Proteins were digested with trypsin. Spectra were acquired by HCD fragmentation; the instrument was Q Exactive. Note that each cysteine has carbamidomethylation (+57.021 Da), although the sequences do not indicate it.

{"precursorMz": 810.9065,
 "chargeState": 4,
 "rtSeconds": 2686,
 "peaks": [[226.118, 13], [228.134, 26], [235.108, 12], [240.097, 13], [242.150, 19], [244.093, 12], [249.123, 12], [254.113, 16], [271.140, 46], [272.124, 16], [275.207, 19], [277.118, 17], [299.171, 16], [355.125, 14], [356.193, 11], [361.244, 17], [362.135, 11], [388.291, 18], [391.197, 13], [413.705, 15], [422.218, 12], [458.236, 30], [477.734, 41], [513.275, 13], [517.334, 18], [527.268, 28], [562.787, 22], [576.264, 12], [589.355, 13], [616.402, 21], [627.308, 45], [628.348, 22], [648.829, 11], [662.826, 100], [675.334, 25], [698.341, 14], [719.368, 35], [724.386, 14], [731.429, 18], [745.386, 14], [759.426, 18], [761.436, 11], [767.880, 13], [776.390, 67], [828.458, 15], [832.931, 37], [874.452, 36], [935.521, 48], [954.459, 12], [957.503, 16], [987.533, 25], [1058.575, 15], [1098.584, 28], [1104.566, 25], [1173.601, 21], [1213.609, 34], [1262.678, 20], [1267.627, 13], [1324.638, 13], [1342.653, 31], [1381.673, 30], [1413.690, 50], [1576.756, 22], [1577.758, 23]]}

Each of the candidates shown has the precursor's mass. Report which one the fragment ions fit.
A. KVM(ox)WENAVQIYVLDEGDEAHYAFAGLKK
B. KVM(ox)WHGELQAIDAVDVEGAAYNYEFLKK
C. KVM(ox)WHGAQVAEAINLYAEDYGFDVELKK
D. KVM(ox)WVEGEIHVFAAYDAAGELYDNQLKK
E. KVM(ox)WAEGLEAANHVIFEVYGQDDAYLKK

Candidate C.

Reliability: 0.99
Peak labels: 228.13: int QV, 235.11: int YA, 254.11: int AEA-H2O, 272.12: int AEA, 275.21: y2, 299.17: int AQV, 356.19: int GAQV, 388.29: y3, 391.20: int NLY, 413.71: b7++, 477.73: b8++, 517.33: y4, 527.27: b9++, 562.79: b10++, 616.40: y5, 627.31: b11++, 662.83: b12++, 698.34: b5, 719.37: b13++, 731.43: y6, 767.88: b14-NH3++, 776.39: b14++, 832.93: b15++, 935.52: y8, 954.46: b8, 1098.58: y9, 1213.61: y10, 1324.64: b12, 1342.65: y11, 1413.69: y12, 1576.76: y13, 1577.76: y13 13C